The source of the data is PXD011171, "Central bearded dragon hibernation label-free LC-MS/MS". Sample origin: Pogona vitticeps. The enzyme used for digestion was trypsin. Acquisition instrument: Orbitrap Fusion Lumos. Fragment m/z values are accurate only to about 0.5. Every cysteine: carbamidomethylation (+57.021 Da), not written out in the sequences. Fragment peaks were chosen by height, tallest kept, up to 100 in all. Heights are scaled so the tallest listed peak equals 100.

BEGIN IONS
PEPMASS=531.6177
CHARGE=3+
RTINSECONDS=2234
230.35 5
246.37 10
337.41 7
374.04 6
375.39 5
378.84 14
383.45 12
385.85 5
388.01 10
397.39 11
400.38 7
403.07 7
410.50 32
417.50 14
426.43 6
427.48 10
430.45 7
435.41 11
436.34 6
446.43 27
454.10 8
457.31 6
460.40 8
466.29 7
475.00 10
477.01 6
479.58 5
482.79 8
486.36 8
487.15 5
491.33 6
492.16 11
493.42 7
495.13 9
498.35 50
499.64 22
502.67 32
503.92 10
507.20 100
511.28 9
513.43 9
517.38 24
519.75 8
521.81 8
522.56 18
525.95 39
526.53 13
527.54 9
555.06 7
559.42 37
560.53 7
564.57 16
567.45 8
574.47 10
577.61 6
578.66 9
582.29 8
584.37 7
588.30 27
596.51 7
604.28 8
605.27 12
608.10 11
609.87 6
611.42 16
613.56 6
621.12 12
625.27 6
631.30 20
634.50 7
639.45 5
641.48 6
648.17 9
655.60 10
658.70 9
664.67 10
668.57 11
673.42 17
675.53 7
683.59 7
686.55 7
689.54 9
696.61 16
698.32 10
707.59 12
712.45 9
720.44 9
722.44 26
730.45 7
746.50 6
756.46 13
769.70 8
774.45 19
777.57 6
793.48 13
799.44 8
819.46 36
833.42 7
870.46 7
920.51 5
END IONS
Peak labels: 525.95 p-H2O+++; 559.42 y5; 819.46 y7; 410.50 y7++; 446.43 y4; 722.44 y6; 774.45 b7; 673.42 b6; 756.46 b7-H2O; 574.47 b10++; 388.01 b7++; 560.53 y5 M+1; 609.87 b11++; 920.51 y8; 375.39 y3
Possible sequences: {"VRSKSDTPYLAEAR": 0.99}
Formula: C68H113N21O23
Calculated mass: 1591.8318 Da
Mass error: -0.3 ppm
Intensity explained: 23%
Cleavages seen: 6 of 13
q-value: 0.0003
Observed mass: 1591.831 Da
Order taken from the database: V1-D6, E12-R14